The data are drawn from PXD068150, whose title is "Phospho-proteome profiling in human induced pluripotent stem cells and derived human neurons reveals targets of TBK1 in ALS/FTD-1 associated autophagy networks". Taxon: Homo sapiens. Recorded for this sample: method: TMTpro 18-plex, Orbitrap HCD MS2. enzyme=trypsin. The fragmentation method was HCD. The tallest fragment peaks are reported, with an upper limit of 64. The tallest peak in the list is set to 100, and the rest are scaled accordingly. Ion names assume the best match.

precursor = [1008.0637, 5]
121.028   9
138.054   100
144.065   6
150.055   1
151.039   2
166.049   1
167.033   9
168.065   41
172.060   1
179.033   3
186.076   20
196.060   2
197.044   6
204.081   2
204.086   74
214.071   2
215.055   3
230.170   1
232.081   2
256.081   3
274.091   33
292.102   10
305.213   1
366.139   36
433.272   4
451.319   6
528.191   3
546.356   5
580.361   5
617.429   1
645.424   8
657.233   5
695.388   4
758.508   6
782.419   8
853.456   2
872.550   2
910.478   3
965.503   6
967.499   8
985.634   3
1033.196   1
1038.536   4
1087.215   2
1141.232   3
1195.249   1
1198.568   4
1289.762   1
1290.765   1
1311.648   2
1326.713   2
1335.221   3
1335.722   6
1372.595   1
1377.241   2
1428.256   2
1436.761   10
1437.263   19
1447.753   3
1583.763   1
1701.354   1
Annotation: 451.319 = y1; 580.361 = y2; 695.388 = y3; 782.419 = y4; 853.456 = y5; 910.478 = y6; 967.499 = y7; 1038.536 = y8; 1198.568 = y9; 1311.648 = y10; 1583.763 = y13; 433.272 = b1; 546.356 = b2; 645.424 = b3; 758.508 = b4; 872.550 = b5; 985.634 = b6; 617.429 = a3; 138.054 = oxonium HexNAc fragment; 144.065 = oxonium HexNAc fragment; 168.065 = oxonium HexNAc-2H2O; 186.076 = oxonium HexNAc-H2O; 204.086 = oxonium HexNAc; 274.091 = oxonium NeuAc-H2O; 292.102 = oxonium NeuAc; 366.139 = oxonium HexHexNAc; 528.191 = oxonium Hex2HexNAc; 657.233 = oxonium HexHexNAcNeuAc; 1335.221 = Y0^2+; 1436.761 = Y1^2+; 305.213 = tag ion; 1335.722 = Y0^2+ M+1; 1437.263 = Y1^2+ M+1
Peptide matches:
1. (tmtpro)-QLVLN(HexNAc4Hex6NeuAc2)LTGNTLC(cam)AGGASDEK(tmtpro)	0.90
Modifications: a TMTpro tag on the N-terminus, an N-glycan of composition HexNAc4Hex6NeuAc2 on N5, carbamidomethylation on C12 and a TMTpro tag on K20 | Elemental formula: C191[13C]14H341N33[15N]4O104S | Precursor mass error: +4.3 ppm | Intensity explained: 85% | Bond coverage: 17 of 19 | Protein's organism: Homo sapiens | Precursor neutral mass: 5035.282 Da | Order not fixed by the main ion series: G8-T10